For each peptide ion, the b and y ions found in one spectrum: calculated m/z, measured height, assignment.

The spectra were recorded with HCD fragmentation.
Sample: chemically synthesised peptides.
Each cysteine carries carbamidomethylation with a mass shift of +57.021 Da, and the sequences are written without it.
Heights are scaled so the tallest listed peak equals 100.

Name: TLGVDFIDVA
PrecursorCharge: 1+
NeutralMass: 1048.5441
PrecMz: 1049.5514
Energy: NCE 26
peak_mz: [189.123, 215.139, 272.160, 304.150, 371.229, 417.234, 486.256, 564.303, 633.324, 746.408, 835.420, 861.435, 960.504]
relInt: [2, 19, 25, 2, 22, 3, 43, 6, 58, 55, 3, 100, 27]
label: ["y(2)", "b(2)", "b(3)", "y(3)", "b(4)", "y(4)", "b(5)", "y(5)", "b(6)", "b(7)", "y(8)", "b(8)", "b(9)"]

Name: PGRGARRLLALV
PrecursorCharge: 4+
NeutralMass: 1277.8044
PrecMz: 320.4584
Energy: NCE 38
peak_mz: [118.086, 155.081, 251.153, 288.847, 298.175, 326.542, 350.221, 376.225, 432.767, 489.309, 524.828]
relInt: [49, 9, 100, 48, 8, 43, 13, 51, 39, 74, 17]
label: ["y(1)", "b(2)", "b(7)³⁺", "b(8)³⁺", "b(6)²⁺", "b(9)³⁺", "b(10)³⁺", "b(7)²⁺", "b(8)²⁺", "b(9)²⁺", "b(10)²⁺"]

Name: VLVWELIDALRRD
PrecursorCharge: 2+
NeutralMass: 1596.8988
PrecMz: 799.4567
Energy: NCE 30
peak_mz: [213.160, 312.228, 486.285, 627.350, 630.368, 643.846, 693.380, 732.938, 740.434, 749.922, 968.545, 1286.685]
relInt: [61, 24, 25, 26, 100, 30, 21, 47, 20, 23, 21, 16]
label: ["b(2)", "b(3)", "y(8)²⁺", "b(5)", "y(5)", "y(10)²⁺", "y(11)²⁺", "b(12)²⁺", "b(6)", "y(12)²⁺", "b(8)", "y(10)"]

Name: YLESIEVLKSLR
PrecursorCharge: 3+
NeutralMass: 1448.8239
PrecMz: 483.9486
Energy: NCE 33
peak_mz: [175.119, 277.155, 288.203, 375.235, 422.766, 479.308, 503.330, 522.824, 587.346, 616.414, 643.888, 715.482, 844.525, 1044.641]
relInt: [62, 35, 23, 46, 28, 28, 55, 85, 100, 77, 39, 55, 73, 18]
label: ["y(1)", "b(2)", "y(2)", "y(3)", "y(7)²⁺", "y(8)²⁺", "y(4)", "y(9)²⁺", "y(10)²⁺", "y(5)", "y(11)²⁺", "y(6)", "y(7)", "y(9)"]

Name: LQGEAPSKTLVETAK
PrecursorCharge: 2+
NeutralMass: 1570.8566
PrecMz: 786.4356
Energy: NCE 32
peak_mz: [147.113, 218.150, 242.150, 299.171, 319.198, 428.214, 448.240, 499.251, 513.285, 537.314, 547.309, 572.832, 660.393, 665.864, 729.894, 761.440, 889.535, 912.479, 1073.620, 1144.657, 1330.721]
relInt: [40, 25, 66, 24, 22, 20, 20, 12, 10, 12, 10, 20, 9, 40, 16, 18, 11, 8, 100, 27, 48]
label: ["y(1)", "y(2)", "b(2)", "b(3)", "y(3)", "b(4)", "y(4)", "b(5)", "b(10)²⁺", "y(10)²⁺", "y(5)", "y(11)²⁺", "y(6)", "y(13)²⁺", "y(14)²⁺", "y(7)", "y(8)", "b(9)", "y(10)", "y(11)", "y(13)"]

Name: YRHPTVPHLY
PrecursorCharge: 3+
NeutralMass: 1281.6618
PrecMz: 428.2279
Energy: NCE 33
peak_mz: [182.081, 229.119, 295.165, 320.172, 328.169, 377.703, 413.727, 426.230, 432.224, 457.231, 494.759, 529.277, 554.283, 560.307, 628.345, 655.331, 729.393, 754.399, 826.446, 851.452]
relInt: [26, 13, 25, 59, 21, 28, 14, 44, 17, 69, 30, 47, 1, 3, 9, 9, 8, 100, 2, 4]
label: ["y(1)", "b(3)²⁺", "y(2)", "b(2)", "b(5)²⁺", "b(6)²⁺", "y(7)²⁺", "b(7)²⁺", "y(3)", "b(3)", "b(8)²⁺", "y(4)", "b(4)", "y(9)²⁺", "y(5)", "b(5)", "y(6)", "b(6)", "y(7)", "b(7)"]